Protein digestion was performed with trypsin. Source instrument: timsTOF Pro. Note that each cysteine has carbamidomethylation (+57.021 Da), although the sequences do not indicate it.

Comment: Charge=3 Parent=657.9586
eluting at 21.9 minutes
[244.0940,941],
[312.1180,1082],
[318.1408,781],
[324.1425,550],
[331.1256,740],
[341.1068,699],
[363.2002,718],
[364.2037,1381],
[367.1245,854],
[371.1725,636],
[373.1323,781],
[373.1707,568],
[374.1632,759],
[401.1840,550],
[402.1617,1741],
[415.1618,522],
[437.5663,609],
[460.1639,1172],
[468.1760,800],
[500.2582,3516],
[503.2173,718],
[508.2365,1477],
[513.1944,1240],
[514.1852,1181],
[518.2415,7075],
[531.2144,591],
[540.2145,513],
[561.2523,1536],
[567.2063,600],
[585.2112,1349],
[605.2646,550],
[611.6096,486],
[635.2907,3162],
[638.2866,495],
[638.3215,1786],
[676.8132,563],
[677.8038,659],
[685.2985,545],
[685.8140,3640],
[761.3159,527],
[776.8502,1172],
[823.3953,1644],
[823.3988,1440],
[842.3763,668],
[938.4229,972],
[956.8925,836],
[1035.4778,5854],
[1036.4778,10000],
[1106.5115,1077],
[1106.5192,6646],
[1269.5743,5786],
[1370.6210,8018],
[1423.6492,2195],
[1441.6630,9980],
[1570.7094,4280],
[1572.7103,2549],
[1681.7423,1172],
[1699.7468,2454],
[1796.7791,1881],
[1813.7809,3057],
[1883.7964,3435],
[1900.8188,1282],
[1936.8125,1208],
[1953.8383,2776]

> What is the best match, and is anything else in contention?
ASNEEATYAPDWHHSTR
Confidence: 99%
Lower-ranked matches: none

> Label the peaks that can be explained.
internal-NE	244.0940
internal-WH	324.1425
internal-SNE	331.1256
y(3)	363.2002
internal-NEE	373.1323
b(4)	402.1617
internal-SNEE	460.1639
y(4)	500.2582
b(5)-H2O	513.1944
y(8)++	518.2415
b(6)-NH3	585.2112
y(15)+++	605.2646
y(10)++	635.2907
y(11)-H2O++	676.8132
y(11)++	685.8140
y(13)-H2O++	776.8502
y(6)	823.3953
y(7)	938.4229
y(8)	1035.4778
y(9)	1106.5115
y(10)	1269.5743
y(11)	1370.6210
y(12)-H2O	1423.6492
y(12)	1441.6630
y(13)	1570.7094
y(14)-H2O	1681.7423
y(14)	1699.7468
y(15)	1813.7809
y(16)-NH3	1883.7964
y(16)	1900.8188